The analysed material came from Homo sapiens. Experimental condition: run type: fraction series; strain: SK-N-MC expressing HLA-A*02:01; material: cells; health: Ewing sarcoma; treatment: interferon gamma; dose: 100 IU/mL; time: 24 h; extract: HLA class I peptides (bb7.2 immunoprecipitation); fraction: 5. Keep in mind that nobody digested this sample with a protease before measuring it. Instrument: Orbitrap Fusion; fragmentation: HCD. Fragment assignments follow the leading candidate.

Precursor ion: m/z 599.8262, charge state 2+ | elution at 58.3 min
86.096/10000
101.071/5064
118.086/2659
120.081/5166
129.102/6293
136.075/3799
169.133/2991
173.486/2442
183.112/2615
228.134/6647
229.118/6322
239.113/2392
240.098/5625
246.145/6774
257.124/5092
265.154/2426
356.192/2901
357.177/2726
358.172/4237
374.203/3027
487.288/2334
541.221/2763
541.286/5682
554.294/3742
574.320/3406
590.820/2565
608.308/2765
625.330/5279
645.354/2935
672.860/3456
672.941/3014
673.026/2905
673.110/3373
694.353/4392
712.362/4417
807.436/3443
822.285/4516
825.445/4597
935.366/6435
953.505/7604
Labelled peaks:
| m/z | ion |
|---|---|
| 86.096 | Imm-L/I |
| 101.071 | a1 |
| 118.086 | y1 |
| 228.134 | y2-H2O |
| 229.118 | y2-NH3 |
| 239.113 | b2-H2O |
| 240.098 | b2-NH3 |
| 246.145 | y2 |
| 257.124 | b2 |
| 356.192 | y3-H2O |
| 357.177 | y3-NH3 |
| 358.172 | b3 |
| 374.203 | y3 |
| 487.288 | y4 |
| 554.294 | b5 |
| 574.320 | y5 |
| 590.820 | prec-H2O^2 |
| 608.308 | b6-NH3 |
| 625.330 | b6 |
| 645.354 | y6 |
| 694.353 | b7-H2O |
| 712.362 | b7 |
| 807.436 | b8-H2O |
| 825.445 | b8 |
| 953.505 | b9 |
Best hit: QQTPVASIQQV 99%
Modifications: none
Error: +2.1 ppm
Cleavages seen: 8 of 10
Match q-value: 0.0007
Source protein: E1A-binding protein p400 (EP400, Q96L91)
Protein positions: 3053-3063
Measured neutral mass: 1197.638 Da
Stretches of unproven order: P4-V5